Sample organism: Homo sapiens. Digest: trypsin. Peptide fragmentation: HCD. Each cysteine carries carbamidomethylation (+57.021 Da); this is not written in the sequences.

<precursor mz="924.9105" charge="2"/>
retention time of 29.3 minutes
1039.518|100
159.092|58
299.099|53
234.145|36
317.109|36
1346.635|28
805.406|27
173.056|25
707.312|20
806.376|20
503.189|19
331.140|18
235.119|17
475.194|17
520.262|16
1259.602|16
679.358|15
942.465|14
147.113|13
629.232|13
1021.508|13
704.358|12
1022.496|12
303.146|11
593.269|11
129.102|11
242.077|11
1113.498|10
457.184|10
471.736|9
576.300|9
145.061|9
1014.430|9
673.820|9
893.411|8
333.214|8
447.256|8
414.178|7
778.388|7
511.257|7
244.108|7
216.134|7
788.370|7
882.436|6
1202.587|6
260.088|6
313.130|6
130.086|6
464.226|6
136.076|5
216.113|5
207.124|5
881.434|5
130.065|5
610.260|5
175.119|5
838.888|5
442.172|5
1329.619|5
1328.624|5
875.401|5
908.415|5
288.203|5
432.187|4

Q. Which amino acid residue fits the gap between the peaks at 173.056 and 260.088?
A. The interval measures 87.032 and matches serine (S), residue mass 87.032.

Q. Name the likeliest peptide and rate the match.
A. [+43.0058]-ESGWSGYPHTQENVSK, 99%

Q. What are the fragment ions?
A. y1 at 147.113; y2 at 234.145; y3 at 333.214; y4 at 447.256; y5 at 576.300; y6 at 704.358; y7 at 805.406; y8 at 942.465; y8++ at 471.736; y9 at 1039.518; y9++ at 520.262; y10 at 1202.587; y11 at 1259.602; y12 at 1346.635; y12++ at 673.820; y15++ at 838.888; b1 at 173.056; b2 at 260.088; b3 at 317.109; b4 at 503.189; y1-H2O at 129.102; y1-NH3 at 130.086; y2-H2O at 216.134; y9-H2O at 1021.508; y9-NH3 at 1022.496; y9-H2O++ at 511.257; y12-H2O at 1328.624; y12-NH3 at 1329.619; b2-H2O at 242.077; b3-H2O at 299.099; b6-H2O at 629.232; a1 at 145.061; a4 at 475.194; internal PH-CO at 207.124; internal GW-CO at 216.113; internal PH at 235.119; internal GW at 244.108; internal SGW-H2O at 313.130; internal SGW at 331.140; internal PHTQ at 464.226; internal PHTQE at 593.269; internal PHTQEN at 707.312; imm. Y at 136.076; imm. W at 159.092